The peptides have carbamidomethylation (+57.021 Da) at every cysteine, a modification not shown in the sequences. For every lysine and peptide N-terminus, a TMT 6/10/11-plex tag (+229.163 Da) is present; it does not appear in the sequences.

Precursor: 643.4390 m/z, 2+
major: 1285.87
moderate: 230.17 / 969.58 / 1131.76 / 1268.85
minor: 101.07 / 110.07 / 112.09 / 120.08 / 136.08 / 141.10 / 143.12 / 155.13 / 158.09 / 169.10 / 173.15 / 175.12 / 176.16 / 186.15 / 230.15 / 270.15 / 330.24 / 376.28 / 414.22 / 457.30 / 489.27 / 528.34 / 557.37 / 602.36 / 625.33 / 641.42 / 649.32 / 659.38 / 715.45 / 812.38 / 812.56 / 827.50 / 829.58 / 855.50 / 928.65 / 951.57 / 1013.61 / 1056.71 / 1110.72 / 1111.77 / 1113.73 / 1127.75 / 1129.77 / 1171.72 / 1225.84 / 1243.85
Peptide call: QVALIKR (prob. 90%)
Matched intensity: 50%
Residues the ladder does not order: I5-K6
Peak labels: 175.12 [y1], 829.58 [y5], 928.65 [y6], 457.30 [b2], 528.34 [b3], 641.42 [b4], 1111.77 [b6], 158.09 [y1-NH3], 812.56 [y5-NH3], 330.24 [a1], 1285.87 [precursor], 101.07 [Q immonium], 112.09 [R-NH3 immonium], 230.17 [intact tag]

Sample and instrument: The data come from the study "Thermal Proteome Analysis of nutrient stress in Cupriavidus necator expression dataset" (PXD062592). Organism of origin: Cupriavidus necator H16. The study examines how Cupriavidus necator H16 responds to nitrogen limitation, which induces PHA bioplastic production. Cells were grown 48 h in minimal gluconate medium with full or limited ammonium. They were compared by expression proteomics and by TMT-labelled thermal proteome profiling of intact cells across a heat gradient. Sample conditions: strain: H16; material: cells. The enzyme used for digestion was trypsin. Instrument for these spectra: Q Exactive. The software merged each recognised isotope cluster into one peak at charge 1.